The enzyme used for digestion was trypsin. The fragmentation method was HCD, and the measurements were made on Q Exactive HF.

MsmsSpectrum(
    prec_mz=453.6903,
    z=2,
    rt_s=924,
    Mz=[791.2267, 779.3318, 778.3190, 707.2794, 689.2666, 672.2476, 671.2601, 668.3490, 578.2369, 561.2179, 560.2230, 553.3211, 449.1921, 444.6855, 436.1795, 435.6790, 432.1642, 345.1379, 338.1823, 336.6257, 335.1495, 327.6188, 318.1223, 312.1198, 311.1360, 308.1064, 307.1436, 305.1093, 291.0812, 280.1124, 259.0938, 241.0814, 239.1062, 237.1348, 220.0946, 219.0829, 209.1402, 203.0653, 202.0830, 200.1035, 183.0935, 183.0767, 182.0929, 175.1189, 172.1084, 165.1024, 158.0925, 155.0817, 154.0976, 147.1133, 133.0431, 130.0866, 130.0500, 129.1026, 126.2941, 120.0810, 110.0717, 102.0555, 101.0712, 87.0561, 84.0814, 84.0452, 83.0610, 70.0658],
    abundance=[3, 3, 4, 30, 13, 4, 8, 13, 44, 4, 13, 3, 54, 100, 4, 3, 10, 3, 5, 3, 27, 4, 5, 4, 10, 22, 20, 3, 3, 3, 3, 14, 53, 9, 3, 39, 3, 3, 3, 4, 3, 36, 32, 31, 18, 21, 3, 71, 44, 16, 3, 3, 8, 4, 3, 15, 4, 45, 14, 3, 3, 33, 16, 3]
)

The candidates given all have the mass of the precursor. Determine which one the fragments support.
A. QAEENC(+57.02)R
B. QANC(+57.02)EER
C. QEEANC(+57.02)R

Answer: A

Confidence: near certain
Assigned peaks: 84.05 immonium E-H2O, 87.06 immonium N, 101.07 a1, 102.06 immonium E, 133.04 immonium C(cam), 158.09 y1-NH3, 172.11 a2, 175.12 y1, 182.09 b2-H2O, 183.08 b2-NH3, 200.10 b2, 241.08 EE-H2O internal, 259.09 EE internal, 311.14 b3-H2O, 312.12 b3-NH3, 318.12 y2-NH3, 335.15 y2, 345.14 y5-H2O++, 432.16 y3-NH3, 444.69 prec-H2O++, 449.19 y3, 560.22 y4-H2O, 561.22 y4-NH3, 578.24 y4, 689.27 y5-H2O, 707.28 y5, 778.32 y6